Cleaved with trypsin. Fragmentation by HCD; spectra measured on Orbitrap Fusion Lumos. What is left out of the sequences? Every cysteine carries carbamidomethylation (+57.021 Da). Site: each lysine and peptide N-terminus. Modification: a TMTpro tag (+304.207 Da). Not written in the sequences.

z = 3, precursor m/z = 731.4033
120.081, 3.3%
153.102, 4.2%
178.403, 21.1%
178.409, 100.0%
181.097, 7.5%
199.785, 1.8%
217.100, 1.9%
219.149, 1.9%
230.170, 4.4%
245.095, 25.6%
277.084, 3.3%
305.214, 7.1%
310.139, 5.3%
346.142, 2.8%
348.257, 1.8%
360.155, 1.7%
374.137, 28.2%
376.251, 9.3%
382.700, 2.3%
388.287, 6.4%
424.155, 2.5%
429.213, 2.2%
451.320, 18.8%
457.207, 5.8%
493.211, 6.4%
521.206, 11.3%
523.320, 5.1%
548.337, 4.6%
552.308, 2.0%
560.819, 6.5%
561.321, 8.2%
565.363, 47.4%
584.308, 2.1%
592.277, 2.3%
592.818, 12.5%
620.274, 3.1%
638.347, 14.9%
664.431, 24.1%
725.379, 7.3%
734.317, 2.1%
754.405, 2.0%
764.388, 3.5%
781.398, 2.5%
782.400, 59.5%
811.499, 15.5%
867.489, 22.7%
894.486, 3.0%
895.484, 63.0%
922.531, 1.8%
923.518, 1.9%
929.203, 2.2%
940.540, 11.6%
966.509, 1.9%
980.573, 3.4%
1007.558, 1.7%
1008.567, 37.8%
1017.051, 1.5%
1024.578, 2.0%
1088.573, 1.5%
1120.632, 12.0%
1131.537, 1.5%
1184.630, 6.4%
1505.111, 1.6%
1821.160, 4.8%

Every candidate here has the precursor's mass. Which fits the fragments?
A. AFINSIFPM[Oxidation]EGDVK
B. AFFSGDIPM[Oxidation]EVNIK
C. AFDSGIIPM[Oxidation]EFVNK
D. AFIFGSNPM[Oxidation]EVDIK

Selected: C, AFDSGIIPM[Oxidation]EFVNK. Matched b and y ions stand at 3 for A, 3 for B, 14 for C and 3 for D.

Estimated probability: 99%
Explained peaks: 895.484 is b6, 782.400 is b5, 565.363 is y2, 1008.567 is b7, 374.137 is PM[Oxidation]E internal, 245.095 is PM[Oxidation] internal, 664.431 is y3, 867.489 is a6, 451.320 is y1, 811.499 is y4, 638.347 is b3, 592.818 is y7²⁺, 1120.632 is y7-CH4SO, 940.540 is y5, 521.206 is PM[Oxidation]EF internal, 376.251 is b1, 561.321 is y7-CH4SO²⁺ 13C, 725.379 is b4, 305.214 is tag ion, 560.819 is y7-CH4SO²⁺, 1184.630 is y7, 523.320 is b2, 548.337 is y2-NH3, 764.388 is b5-H2O, 980.573 is a7, 277.084 is M[Oxidation]E internal, 120.081 is immonium F, 620.274 is PM[Oxidation]EFV internal, 424.155 is M[Oxidation]EF internal, 584.308 is y7-NH3²⁺, 734.317 is PM[Oxidation]EFVN internal, 754.405 is a5, 923.518 is y5-NH3, 217.100 is PM[Oxidation]-CO internal, 922.531 is y5-H2O, 348.257 is a1